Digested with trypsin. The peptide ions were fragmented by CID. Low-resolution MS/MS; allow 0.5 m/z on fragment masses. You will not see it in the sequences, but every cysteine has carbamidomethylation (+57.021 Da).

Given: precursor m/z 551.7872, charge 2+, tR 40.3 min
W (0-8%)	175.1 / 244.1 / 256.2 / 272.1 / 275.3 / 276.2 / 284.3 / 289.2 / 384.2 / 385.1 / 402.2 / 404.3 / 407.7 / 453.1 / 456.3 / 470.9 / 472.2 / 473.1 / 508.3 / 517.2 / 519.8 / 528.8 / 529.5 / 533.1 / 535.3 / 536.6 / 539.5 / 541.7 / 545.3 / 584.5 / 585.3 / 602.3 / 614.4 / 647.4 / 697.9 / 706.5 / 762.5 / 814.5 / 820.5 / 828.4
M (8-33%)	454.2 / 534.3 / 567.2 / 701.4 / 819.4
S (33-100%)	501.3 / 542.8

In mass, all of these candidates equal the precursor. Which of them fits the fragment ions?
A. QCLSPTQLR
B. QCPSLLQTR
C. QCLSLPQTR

Option C. Ion matches (b and y): 8 for A, 8 for B and 11 for C.

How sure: very strong
Assigned peaks: b2-17 (272.1), b3-17 (385.1), b4-17 (472.2), b4-17 M+1 (473.1), y4 (501.3), p-18^2+ (542.8), y5 (614.4), y6 (701.4), y7 (814.5)